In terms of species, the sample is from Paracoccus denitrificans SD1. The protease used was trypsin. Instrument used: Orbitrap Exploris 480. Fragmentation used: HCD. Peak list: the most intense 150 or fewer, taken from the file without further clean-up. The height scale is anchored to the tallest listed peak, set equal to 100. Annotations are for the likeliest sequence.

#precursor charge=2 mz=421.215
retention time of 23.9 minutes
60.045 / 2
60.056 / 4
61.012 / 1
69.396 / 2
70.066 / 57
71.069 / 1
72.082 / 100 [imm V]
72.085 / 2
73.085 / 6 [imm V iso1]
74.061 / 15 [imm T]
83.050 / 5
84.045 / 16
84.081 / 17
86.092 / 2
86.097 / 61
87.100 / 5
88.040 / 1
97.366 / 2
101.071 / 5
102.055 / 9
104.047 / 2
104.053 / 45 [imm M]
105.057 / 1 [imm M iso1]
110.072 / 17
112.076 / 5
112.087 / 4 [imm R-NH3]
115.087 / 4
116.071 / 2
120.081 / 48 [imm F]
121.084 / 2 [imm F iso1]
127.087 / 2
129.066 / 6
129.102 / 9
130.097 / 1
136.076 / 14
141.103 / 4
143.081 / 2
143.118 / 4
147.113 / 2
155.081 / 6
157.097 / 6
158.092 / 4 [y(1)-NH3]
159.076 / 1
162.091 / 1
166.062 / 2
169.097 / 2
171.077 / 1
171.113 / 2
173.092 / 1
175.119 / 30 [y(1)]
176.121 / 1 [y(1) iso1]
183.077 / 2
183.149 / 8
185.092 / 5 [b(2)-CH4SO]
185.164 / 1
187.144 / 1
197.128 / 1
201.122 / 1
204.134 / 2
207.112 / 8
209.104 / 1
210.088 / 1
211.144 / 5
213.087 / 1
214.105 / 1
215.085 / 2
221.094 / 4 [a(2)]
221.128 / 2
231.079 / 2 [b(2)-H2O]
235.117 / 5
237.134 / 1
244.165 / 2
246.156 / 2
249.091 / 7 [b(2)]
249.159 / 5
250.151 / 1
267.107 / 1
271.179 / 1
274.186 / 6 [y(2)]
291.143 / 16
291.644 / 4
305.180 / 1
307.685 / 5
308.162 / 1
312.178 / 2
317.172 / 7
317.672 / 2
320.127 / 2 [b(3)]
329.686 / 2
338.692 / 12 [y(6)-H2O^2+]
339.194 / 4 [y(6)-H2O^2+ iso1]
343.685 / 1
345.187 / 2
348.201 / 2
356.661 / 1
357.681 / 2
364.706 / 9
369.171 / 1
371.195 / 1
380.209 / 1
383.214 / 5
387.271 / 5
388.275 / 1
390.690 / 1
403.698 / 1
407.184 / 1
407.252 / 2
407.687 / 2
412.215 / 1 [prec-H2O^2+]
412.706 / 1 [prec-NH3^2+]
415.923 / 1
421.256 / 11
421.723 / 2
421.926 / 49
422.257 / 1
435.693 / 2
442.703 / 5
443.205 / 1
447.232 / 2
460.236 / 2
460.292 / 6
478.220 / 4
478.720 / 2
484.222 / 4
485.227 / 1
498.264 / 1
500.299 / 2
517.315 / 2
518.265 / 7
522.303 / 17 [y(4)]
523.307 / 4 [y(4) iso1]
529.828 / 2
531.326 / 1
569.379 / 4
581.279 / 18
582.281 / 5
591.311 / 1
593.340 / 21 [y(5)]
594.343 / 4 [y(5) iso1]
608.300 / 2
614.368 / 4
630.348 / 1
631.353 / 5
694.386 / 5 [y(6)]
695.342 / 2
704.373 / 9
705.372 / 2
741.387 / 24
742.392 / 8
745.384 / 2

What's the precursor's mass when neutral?
840.415 Da, from (m/z − 1.00728) × 2.

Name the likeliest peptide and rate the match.
M[Oxidation]TATFVR, 99%

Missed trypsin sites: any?
It has none.

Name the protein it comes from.
Small ribosomal subunit protein uS4 (rpsD, A1BA23), residues 175 to 181.